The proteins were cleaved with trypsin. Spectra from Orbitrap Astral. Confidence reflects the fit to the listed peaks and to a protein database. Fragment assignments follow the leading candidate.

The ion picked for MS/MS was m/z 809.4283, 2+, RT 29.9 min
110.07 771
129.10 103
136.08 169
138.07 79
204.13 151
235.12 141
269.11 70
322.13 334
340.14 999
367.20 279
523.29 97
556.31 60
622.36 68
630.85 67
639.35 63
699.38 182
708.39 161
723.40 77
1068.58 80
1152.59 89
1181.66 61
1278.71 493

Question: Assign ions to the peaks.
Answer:
204.13 y2 +GK
367.20 y3 +Y
523.29 y5 +GV
622.36 y6 +V
723.40 y7 +T
1068.58 y10 +TLM
1181.66 y11 +L
1278.71 y12 +P
708.39 y13++ +H
340.14 b3 +AMH
1152.59 b11
129.10 y1-H2O
630.85 y12-H2O++
699.38 y13-H2O++
322.13 b3-H2O
235.12 internal HP
269.11 internal MH
556.31 internal PLTLM
110.07 immonium H
136.08 immonium Y

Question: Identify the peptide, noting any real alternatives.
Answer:
1. AMHPLTLMTVGVYGK: high, 99%

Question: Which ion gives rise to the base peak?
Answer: m/z 340.14 = b3; the first 3 residues (AMH), charge 1+.

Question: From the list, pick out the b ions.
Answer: b3 and b11.

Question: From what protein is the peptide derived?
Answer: Protein-methionine-sulfoxide reductase catalytic subunit MsrP (msrP, Q8XB74), residues 213 to 227.

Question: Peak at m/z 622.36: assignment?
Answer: Peak at m/z 622.36, assigned y6: the last 6 residues (VGVYGK), charge 1+.